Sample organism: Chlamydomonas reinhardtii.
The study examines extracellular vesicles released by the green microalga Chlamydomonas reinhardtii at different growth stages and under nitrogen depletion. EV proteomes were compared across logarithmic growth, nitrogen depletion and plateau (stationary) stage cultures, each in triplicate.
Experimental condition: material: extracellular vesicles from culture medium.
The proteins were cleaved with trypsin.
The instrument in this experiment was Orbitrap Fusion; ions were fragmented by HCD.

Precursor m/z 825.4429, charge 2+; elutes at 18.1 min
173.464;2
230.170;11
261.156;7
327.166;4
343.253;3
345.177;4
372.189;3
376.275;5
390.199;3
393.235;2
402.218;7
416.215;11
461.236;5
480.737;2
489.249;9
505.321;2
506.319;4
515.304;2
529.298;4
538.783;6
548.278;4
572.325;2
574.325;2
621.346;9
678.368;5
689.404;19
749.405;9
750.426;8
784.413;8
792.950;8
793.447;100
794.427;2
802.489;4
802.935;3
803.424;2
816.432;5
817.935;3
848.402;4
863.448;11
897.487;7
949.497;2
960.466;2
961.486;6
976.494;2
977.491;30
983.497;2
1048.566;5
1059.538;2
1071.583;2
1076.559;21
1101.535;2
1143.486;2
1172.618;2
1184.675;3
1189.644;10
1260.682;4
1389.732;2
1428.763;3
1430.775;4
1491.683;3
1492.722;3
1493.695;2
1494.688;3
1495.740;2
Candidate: (+229.16)-GDLGM(+15.99)EIPSEK(+229.16)
ID confidence: probable
Also possible: nothing close
Elemental formula: C65[13C]8H122N14[15N]2O24S
Share of listed intensity explained: 41%
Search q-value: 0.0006
Fragment assignments: y1 376.275, y2 505.321, y4 689.404, y5 802.489, b2 402.218, b3 515.304, b4 572.325, b6 848.402, b7 961.486, y5-NH3++ 393.235, y8-CH4SO 1071.583, y9-CH4SO 1184.675, b7-CH4SO 897.487, precursor-CH4SO++ 793.447, whole tag 230.170